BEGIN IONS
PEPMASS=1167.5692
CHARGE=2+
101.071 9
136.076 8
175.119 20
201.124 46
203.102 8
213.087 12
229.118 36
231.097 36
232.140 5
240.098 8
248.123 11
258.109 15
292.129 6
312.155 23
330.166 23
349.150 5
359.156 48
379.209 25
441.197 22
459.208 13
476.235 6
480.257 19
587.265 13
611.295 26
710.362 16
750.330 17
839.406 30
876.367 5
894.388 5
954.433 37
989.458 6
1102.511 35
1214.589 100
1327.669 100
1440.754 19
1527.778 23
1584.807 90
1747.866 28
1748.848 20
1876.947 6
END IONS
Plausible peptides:
1. DITEQYGSLLIFDEVMTGFR: 0.99
Modifications: none
Molecular formula: C105H160N24O34S
Monoisotopic mass: 2333.1249 Da
Error: -0.5 ppm
Matched intensity: 92%
Bond coverage: 16 of 19
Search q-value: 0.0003
Taxon: Bacillus subtilis
Order taken from the database: D1-I2, I11-F12, G18-F19
Peak identities:
101.071  imm(Q)
136.076  imm(Y)
175.119  y1+
201.124  a2+
203.102  int(TE-CO)
213.087  int(TE-H2O)
229.118  b2+
231.097  int(TE)
240.098  int(EQ-H2O)
258.109  int(EQ)
292.129  int(QY)
312.155  b3-H2O+
330.166  b3+
349.150  int(QYG)
359.156  int(TEQ)
379.209  y3+
441.197  b4-H2O+
459.208  b4+
480.257  y4+
587.265  b5+
611.295  y5+
710.362  y6+
750.330  b6+
839.406  y7+
876.367  b8-H2O+
894.388  b8+
954.433  y8+
989.458  b9-H2O+
1214.589  y10+
1327.669  y11+
1440.754  y12+
1527.778  y13+
1584.807  y14+
1747.866  y15+

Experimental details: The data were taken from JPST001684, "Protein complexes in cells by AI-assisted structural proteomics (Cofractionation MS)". This sample is of Bacillus subtilis subsp. subtilis str. 168 origin. The sample: strain: 168. The enzyme used for digestion was trypsin. Instrument of acquisition: Q Exactive.